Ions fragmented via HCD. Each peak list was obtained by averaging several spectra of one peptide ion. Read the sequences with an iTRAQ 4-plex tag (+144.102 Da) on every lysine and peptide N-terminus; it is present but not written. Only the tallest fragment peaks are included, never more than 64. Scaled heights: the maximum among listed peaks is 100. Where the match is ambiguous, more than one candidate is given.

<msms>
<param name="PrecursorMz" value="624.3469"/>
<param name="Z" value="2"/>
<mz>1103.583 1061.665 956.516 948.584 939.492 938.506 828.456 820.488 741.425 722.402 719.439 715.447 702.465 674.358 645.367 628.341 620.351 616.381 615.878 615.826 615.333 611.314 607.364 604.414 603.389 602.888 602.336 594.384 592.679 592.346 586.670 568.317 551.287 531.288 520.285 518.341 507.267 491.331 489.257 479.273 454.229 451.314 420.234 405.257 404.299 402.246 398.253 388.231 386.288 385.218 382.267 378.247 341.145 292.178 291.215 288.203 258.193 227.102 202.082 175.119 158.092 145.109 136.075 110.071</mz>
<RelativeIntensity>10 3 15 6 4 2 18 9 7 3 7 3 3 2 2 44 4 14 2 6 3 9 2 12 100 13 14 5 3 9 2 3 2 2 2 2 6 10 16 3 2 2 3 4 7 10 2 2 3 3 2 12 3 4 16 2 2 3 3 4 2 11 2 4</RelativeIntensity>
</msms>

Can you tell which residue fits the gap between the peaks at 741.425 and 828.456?
Between the peaks lies a gap of 87.031, matching serine (S), for which the residue mass is 87.032.

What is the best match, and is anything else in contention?
1) FQSLPENIR, 0.99

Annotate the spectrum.
intact tag (145.109), y1-NH3 (158.092), y1 (175.119), y2 (288.203), b1 (292.178), int. PEN (341.145), y3-NH3 (385.218), y3 (402.246), b2 (420.234), int. LPEN (454.229), a3 (479.273), b3-H2O (489.257), b3 (507.267), y4 (531.288), b4-H2O (602.336), y5-NH3 (611.314), b4 (620.351), y5 (628.341), y6 (741.425), y7 (828.456), y8-H2O (938.506), y8-NH3 (939.492), y8 (956.516)

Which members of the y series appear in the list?
y1, y2, y3, y4, y5, y6, y7 and y8.

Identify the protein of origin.
MATH and LRR domain-containing protein PFE0570w (PFE0570w, Q8I3Z1), residues 9009 to 9017.

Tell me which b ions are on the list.
b1, b2, b3 and b4.